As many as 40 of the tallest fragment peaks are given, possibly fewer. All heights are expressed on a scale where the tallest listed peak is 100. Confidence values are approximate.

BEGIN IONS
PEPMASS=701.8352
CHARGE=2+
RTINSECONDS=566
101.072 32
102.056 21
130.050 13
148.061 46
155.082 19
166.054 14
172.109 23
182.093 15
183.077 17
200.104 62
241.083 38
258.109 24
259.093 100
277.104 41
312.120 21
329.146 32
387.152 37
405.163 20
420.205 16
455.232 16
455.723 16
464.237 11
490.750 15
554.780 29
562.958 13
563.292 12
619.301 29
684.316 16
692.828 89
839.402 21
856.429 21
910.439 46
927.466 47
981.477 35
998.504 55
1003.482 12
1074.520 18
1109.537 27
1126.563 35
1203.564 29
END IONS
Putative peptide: QAEATRQAAAQEE
Conf.: 99%
Alternatives: none
Elemental formula: C55H91N19O24; Matched intensity: 91%; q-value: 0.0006; From protein: Neurosecretory protein VGF (Vgf, Q0VGU4); Protein positions: 313-325; Protein's organism: Mus musculus; Observed mass: 1401.656 Da; Stretches of unproven order: Q1-A2, T5-A8
Marked peaks: y1+ at 148.06, y2+ at 277.10, y3+ at 405.16, y9+ at 1003.48, y10+ at 1074.52, y11+ at 1203.56, b2+ at 200.10, b3+ at 329.15, b8+ at 856.43, b9+ at 927.47, b9++ at 464.24, b10+ at 998.50, b11+ at 1126.56, y1-H2O+ at 130.05, y2-H2O+ at 259.09, y3-H2O+ at 387.15, b2-H2O+ at 182.09, b2-NH3+ at 183.08, b3-NH3+ at 312.12, b8-NH3+ at 839.40, b8-NH3++ at 420.21, b9-NH3+ at 910.44, b9-H2O++ at 455.23, b9-NH3++ at 455.72, b10-NH3+ at 981.48, b10-H2O++ at 490.75, b11-NH3+ at 1109.54, b11-H2O++ at 554.78, b12-H2O++ at 619.30, a1+ at 101.07, a2+ at 172.11, parent-H2O++ at 692.83, int(QE) at 258.11, Imm-E at 102.06

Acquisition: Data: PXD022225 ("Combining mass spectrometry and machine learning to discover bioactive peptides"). Source organism: Mus musculus. Conditions of this sample: material: brain; strain: C57BL/KS; genotype: Lepr db/+; health: lean control; time: age 15 weeks. No digest: the peptides were measured without adding a protease. The spectra were recorded with HCD fragmentation.